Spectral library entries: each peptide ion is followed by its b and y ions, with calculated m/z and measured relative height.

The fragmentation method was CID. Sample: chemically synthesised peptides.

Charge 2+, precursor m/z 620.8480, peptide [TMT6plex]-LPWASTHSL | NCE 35
219.134, Intensität 1.0 y2
229.124, Intensität 1.0 y4^2+
343.254, Intensität 22.0 b1
356.193, Intensität 6.0 y3
440.307, Intensität 1.0 b2
457.241, Intensität 3.0 y4
511.785, Intensität 37.0 b7^2+
544.273, Intensität 4.0 y5
555.301, Intensität 100.0 b8^2+
615.310, Intensität 2.0 y6
626.386, Intensität 1.0 b3
697.423, Intensität 7.0 b4
784.456, Intensität 9.0 b5
885.503, Intensität 24.0 b6
898.442, Intensität 12.0 y8
1022.562, Intensität 2.0 b7

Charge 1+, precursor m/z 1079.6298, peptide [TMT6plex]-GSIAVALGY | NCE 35
374.224, Intensität 8.0 b2
487.308, Intensität 18.0 b3
558.345, Intensität 49.0 b4
657.413, Intensität 66.0 b5
728.450, Intensität 97.0 b6
841.534, Intensität 100.0 b7
898.556, Intensität 52.0 b8

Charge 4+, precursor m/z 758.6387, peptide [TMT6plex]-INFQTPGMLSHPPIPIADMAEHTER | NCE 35
271.638, Intensität 1.7 y4^2+
304.162, Intensität 1.7 y2
343.254, Intensität 3.3 b1
371.678, Intensität 1.7 y6^2+
405.209, Intensität 5.0 y3
437.198, Intensität 6.7 y7^2+
457.297, Intensität 11.7 b2
526.264, Intensität 5.0 y14^3+
530.230, Intensität 3.3 y9^2+
542.268, Intensität 15.0 y4
571.951, Intensität 3.3 y15^3+
600.961, Intensität 1.7 y16^3+
604.366, Intensität 8.3 b3
635.298, Intensität 18.3 y11^2+
671.311, Intensität 13.3 y5
682.336, Intensität 3.3 y18^3+
691.840, Intensität 5.0 y12^2+
701.343, Intensität 3.3 y19^3+
728.384, Intensität 25.0 b11^2+
732.424, Intensität 20.0 b4
733.694, Intensität 28.3 y20^3+
740.367, Intensität 8.3 y13^2+
742.348, Intensität 21.7 y6
776.911, Intensität 1.7 b12^2+
788.893, Intensität 100.0 y14^2+
833.472, Intensität 30.0 b5
857.422, Intensität 8.3 y15^2+
859.086, Intensität 3.3 y23^3+
873.388, Intensität 11.7 y7
876.449, Intensität 5.0 b22^3+
881.979, Intensität 38.3 b14^2+
900.939, Intensität 13.3 y16^2+
930.525, Intensität 5.0 b6
953.145, Intensität 3.3 b24^3+
957.481, Intensität 5.0 y17^2+
987.546, Intensität 13.3 b7
988.415, Intensität 16.7 y8
1022.566, Intensität 6.7 b17^2+
1051.511, Intensität 5.0 y19^2+
1059.452, Intensität 13.3 y9
1080.080, Intensität 30.0 b18^2+
1100.038, Intensität 31.7 y20^2+
1118.587, Intensität 5.0 b8
1145.600, Intensität 3.3 b19^2+
1150.562, Intensität 5.0 y21^2+
1172.536, Intensität 3.3 y10
1181.118, Intensität 1.7 b20^2+
1231.671, Intensität 5.0 b9
1245.640, Intensität 5.0 b21^2+
1269.589, Intensität 6.7 y11
1318.703, Intensität 5.0 b10
1455.762, Intensität 3.3 b11
1576.779, Intensität 1.7 y14

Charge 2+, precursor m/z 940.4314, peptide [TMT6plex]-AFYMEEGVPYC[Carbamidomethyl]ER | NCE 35
301.207, Intensität 13.1 b1
448.276, Intensität 22.9 b2
464.192, Intensität 3.3 y3
505.224, Intensität 4.9 y8^2+
611.339, Intensität 26.2 b3
627.255, Intensität 3.3 y4
724.308, Intensität 100.0 y5
742.380, Intensität 22.9 b4
823.377, Intensität 11.5 y6
871.422, Intensität 37.7 b5
880.398, Intensität 62.3 y7
1000.465, Intensität 42.6 b6
1009.441, Intensität 32.8 y8
1057.486, Intensität 45.9 b7
1138.483, Intensität 24.6 y9
1156.555, Intensität 95.1 b8
1269.524, Intensität 26.2 y10
1416.671, Intensität 4.9 b10
1432.587, Intensität 29.5 y11
1579.656, Intensität 26.2 y12
1705.744, Intensität 8.2 b12

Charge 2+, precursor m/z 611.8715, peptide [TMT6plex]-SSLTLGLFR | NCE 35
175.119, Intensität 7.0 y1
317.202, Intensität 17.0 b1
322.187, Intensität 6.0 y2
404.234, Intensität 18.0 b2
435.271, Intensität 4.0 y3
492.293, Intensität 18.0 y4
517.318, Intensität 24.0 b3
605.377, Intensität 12.0 y5
618.366, Intensität 33.0 b4
706.425, Intensität 25.0 y6
731.450, Intensität 30.0 b5
788.472, Intensität 100.0 b6
819.509, Intensität 17.0 y7
901.556, Intensität 92.0 b7
906.541, Intensität 40.0 y8
1048.624, Intensität 41.0 b8

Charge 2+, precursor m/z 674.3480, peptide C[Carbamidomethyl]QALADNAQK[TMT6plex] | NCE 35
289.096, Intensität 26.7 b2
360.134, Intensität 53.3 b3
376.276, Intensität 86.7 y1
473.218, Intensität 53.3 b4
494.785, Intensität 13.3 y7^2+
504.334, Intensität 66.7 y2
530.303, Intensität 20.0 y8^2+
544.255, Intensität 26.7 b5
575.371, Intensität 40.0 y3
594.333, Intensität 6.7 y9^2+
659.282, Intensität 40.0 b6
689.414, Intensität 33.3 y4
773.325, Intensität 13.3 b7
804.441, Intensität 66.7 y5
844.362, Intensität 20.0 b8
875.478, Intensität 100.0 y6
972.420, Intensität 20.0 b9
988.562, Intensität 33.3 y7
1059.600, Intensität 40.0 y8

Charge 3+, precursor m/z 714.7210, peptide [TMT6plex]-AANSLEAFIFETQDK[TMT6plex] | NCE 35
360.708, Intensität 5.9 y4^2+
376.276, Intensität 67.7 y1
425.229, Intensität 5.9 y5^2+
486.287, Intensität 5.9 b3
491.303, Intensität 100.0 y2
498.764, Intensität 5.9 y6^2+
555.306, Intensität 11.8 y7^2+
573.319, Intensität 8.8 b4
619.361, Intensität 52.9 y3
628.840, Intensität 8.8 y8^2+
664.358, Intensität 17.6 y9^2+
686.403, Intensität 35.3 b5
720.409, Intensität 14.7 y4
785.422, Intensität 2.9 y11^2+
815.446, Intensität 8.8 b6
828.938, Intensität 5.9 y12^2+
849.452, Intensität 17.6 y5
885.959, Intensität 5.9 y13^2+
886.483, Intensität 35.3 b7
996.520, Intensität 23.5 y6
1033.552, Intensität 32.4 b8
1146.636, Intensität 38.2 b9
1293.704, Intensität 8.8 b10
1422.747, Intensität 2.9 b11

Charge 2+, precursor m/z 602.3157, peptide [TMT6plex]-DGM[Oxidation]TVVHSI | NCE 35
219.134, Intensität 2.4 y2
345.197, Intensität 35.4 b1
356.193, Intensität 34.2 y3
401.710, Intensität 2.4 y7^2+
402.219, Intensität 2.4 b2
430.221, Intensität 2.4 y8^2+
455.261, Intensität 15.9 y4
493.252, Intensität 90.2 b7^2+
536.768, Intensität 97.6 b8^2+
549.254, Intensität 6.1 b3
554.330, Intensität 14.6 y5
650.302, Intensität 3.7 b4
749.370, Intensität 35.4 b5
848.439, Intensität 100.0 b6
859.434, Intensität 25.6 y8
985.497, Intensität 2.4 b7

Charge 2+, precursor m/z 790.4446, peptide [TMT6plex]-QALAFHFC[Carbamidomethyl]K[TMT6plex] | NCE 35
358.229, Intensität 55.0 b1
376.276, Intensität 28.0 y1
410.720, Intensität 3.0 y4^2+
429.266, Intensität 69.0 b2
449.261, Intensität 1.0 b6^2+
484.255, Intensität 3.0 y5^2+
519.773, Intensität 4.0 y6^2+
536.306, Intensität 61.0 y2
542.350, Intensität 77.0 b3
576.315, Intensität 2.0 y7^2+
602.810, Intensität 5.0 b8^2+
611.834, Intensität 10.0 y8^2+
613.387, Intensität 100.0 b4
683.375, Intensität 94.0 y3
760.456, Intensität 84.0 b5
820.434, Intensität 89.0 y4
897.514, Intensität 50.0 b6
967.502, Intensität 73.0 y5
1038.539, Intensität 76.0 y6
1044.583, Intensität 24.0 b7
1151.623, Intensität 35.0 y7
1204.614, Intensität 10.0 b8
1222.660, Intensität 48.0 y8

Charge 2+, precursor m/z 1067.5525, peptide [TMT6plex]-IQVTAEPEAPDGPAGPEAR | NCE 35
343.254, Intensität 4.0 b1
471.313, Intensität 10.0 b2
472.251, Intensität 2.0 y4
529.273, Intensität 3.0 y5
570.381, Intensität 8.0 b3
671.429, Intensität 9.0 b4
697.363, Intensität 2.0 y7
742.466, Intensität 12.0 b5
754.384, Intensität 100.0 y8
869.411, Intensität 1.0 y9
871.509, Intensität 58.0 b6
966.464, Intensität 10.0 y10
968.561, Intensität 1.0 b7
1037.501, Intensität 11.0 y11
1097.604, Intensität 9.0 b8
1168.641, Intensität 11.0 b9
1263.596, Intensität 42.0 y13
1265.694, Intensität 1.0 b10
1380.721, Intensität 53.0 b11
1392.639, Intensität 6.0 y14
1437.742, Intensität 1.0 b12
1463.676, Intensität 6.0 y15
1564.724, Intensität 13.0 y16
1605.832, Intensität 1.0 b14
1662.854, Intensität 2.0 b15
1663.792, Intensität 4.0 y17
1791.851, Intensität 4.0 y18
1888.949, Intensität 3.0 b17